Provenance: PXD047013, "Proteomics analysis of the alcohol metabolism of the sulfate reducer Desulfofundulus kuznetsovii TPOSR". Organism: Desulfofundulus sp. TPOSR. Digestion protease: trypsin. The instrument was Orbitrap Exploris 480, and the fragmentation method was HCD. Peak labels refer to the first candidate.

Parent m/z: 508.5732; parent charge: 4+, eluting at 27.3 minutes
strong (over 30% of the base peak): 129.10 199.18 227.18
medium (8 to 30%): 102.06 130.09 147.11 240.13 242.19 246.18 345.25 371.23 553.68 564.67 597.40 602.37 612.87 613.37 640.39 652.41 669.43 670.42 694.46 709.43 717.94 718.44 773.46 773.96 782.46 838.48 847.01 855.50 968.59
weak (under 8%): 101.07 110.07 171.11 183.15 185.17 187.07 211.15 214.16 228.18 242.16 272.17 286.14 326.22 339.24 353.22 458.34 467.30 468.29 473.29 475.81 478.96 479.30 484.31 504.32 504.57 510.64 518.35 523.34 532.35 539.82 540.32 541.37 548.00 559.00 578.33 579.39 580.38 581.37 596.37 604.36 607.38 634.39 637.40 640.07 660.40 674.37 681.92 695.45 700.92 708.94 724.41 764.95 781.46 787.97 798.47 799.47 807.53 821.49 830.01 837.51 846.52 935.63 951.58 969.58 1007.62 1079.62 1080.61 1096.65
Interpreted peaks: 147.11: y1 +K | 246.18: y2 +V | 345.25: y3 +V | 458.34: y4 +L | 669.43: y6 +QT(-h2o) | 798.47: y7 +E | 855.50: y8 +G | 968.59: y9 +L | 1096.65: y10 +Q | 612.87: y11^2+ +K | 717.94: y13^2+ +PI | 478.96: y13^3+ | 782.46: y14^2+ +E | 564.67: y15^3+ +K | 602.37: y16^3+ +L | 640.07: y17^3+ +L | 227.18: b2 +IL | 597.40: b5 +LKE | 694.46: b6 +P | 807.53: b7 +I | 935.63: b8 +K | 532.35: b9^2+ +Q | 681.92: b12^2+ +LGE | 129.10: y1-H2O | 130.09: y1-NH3 | 652.41: y6-NH3 | 326.22: y6-H2O^2+ | 1079.62: y10-NH3 | 539.82: y10-H2O^2+ | 540.32: y10-NH3^2+ | 604.36: y11-NH3^2+ | 708.94: y13-H2O^2+ | 709.43: y13-NH3^2+ | 773.46: y14-H2O^2+ | 837.51: y15-H2O^2+ | 579.39: b5-H2O | 580.38: b10-NH3^2+ | 199.18: a2 | 504.32: p-NH3^4+ | 171.11: internal LG | 183.15: internal PI-CO | 187.07: internal GE | 211.15: internal PI | 242.19: internal LK | 339.24: internal PIK | 353.22: internal LKE-H2O | 371.23: internal LKE | 467.30: internal PIKQ | 484.31: internal LLKE | 637.40: internal PIKQLG | 101.07: imm. Q | 102.06: imm. E | 479.30: y13^3+ M+1 | 504.57: p-NH3^4+ M+1 | 613.37: y11^2+ M+1 | 640.39: y17^3+ M+1 | 718.44: y13^2+ M+1 | 773.96: y14-H2O^2+ M+1
Suggested sequence: ILLKEPIKQLGEQT(-h2o)LVVK
Est. probability: 0.85
PTMs: dehydration on T14; Formula: C95H167N23O25; Mass error: +6.6 ppm; Intensity explained: 77%; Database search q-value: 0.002; From protein: Large ribosomal subunit protein bL9 (rplI, A0A1M6D412); Residues: 115-132; Order not fixed by the main ion series: Q13-T14